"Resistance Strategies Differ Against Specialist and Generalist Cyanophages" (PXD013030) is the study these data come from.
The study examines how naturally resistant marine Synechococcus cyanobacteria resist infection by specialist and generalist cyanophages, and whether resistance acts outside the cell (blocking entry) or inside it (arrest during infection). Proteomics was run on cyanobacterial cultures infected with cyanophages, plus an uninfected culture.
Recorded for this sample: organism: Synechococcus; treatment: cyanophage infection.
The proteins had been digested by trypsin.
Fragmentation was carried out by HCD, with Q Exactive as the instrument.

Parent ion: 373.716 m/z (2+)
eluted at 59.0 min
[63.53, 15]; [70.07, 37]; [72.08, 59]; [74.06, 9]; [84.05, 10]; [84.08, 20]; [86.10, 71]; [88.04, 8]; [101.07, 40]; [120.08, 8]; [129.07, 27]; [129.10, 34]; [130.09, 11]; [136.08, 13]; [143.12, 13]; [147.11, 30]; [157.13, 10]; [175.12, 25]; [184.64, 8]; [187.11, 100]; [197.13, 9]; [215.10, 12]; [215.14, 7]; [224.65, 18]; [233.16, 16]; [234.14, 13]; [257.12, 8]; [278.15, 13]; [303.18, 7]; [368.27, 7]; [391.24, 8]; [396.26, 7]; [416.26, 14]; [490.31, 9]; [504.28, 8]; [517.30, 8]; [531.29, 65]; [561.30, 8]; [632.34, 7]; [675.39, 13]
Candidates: {"AGQVLMK": "99%"}
Modifications: none | Calculated mass: 745.4156 Da | Explained intensity: 44% | Observed mass: 745.417 Da
Fragment ions: 72.08 -> imm. V, 84.05 -> imm. Q-NH3, 84.08 -> imm. K-NH3, 86.10 -> imm. L/I, 101.07 -> a2, 129.07 -> b2, 129.10 -> y1-H2O, 130.09 -> y1-NH3, 147.11 -> y1, 257.12 -> b3, 278.15 -> y2, 391.24 -> y3, 490.31 -> y4, 675.39 -> y6